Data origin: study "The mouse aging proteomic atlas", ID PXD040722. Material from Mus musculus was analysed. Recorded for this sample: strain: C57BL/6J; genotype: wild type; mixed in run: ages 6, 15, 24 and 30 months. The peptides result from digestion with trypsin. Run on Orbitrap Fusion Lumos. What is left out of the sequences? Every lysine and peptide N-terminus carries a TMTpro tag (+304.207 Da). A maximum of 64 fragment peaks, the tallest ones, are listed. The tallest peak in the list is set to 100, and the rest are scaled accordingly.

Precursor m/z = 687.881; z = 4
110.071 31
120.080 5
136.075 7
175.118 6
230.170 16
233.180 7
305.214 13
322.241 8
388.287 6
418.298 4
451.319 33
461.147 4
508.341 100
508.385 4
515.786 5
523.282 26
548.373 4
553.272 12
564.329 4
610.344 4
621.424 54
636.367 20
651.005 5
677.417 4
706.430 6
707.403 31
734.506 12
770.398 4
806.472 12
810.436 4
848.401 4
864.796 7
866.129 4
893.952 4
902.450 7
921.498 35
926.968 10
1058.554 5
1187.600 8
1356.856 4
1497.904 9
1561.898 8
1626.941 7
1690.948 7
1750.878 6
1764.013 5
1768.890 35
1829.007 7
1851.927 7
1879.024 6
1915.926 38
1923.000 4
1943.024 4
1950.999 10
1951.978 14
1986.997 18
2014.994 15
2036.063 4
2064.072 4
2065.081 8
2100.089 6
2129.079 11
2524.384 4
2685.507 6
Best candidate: W[Dioxidation]LAVDHENVRPDM[Oxidation]VLLGK - favoured / W[Dioxidation]LAVDHENVRP[Oxidation]DMVLLGK - outside chance
The doubt is over which residue is modified.
From protein: Ornithine aminotransferase, mitochondrial (Oat, P29758); Protein positions: 275-292; Taxon: Mus musculus; Observed mass: 2747.495 Da
Peaks accounted for, taking the likeliest candidate: 508.341 [y2], 621.424 [y3], 1915.926 [b13], 921.498 [b5], 1768.890 [b12], 451.319 [y1], 110.071 [H immonium], 707.403 [b3], 523.282 [b1], 636.367 [b2], 1986.997 [a14], 2014.994 [b14], 305.214 [whole tag], 806.472 [b4], 734.506 [y4], 1950.999 [b14-64], 1497.904 [y11-64], 1187.600 [b7], 2065.081 [b15-64 13C], 1561.898 [y11], 1626.941 [y12-64], 1690.948 [y12], 1851.927 [b13-64], 1879.024 [y14-64], 1750.878 [b12-18], 1764.013 [y13-64], 1058.554 [b6], 2064.072 [b15-64], 1943.024 [y14], 770.398 [b10-17^2]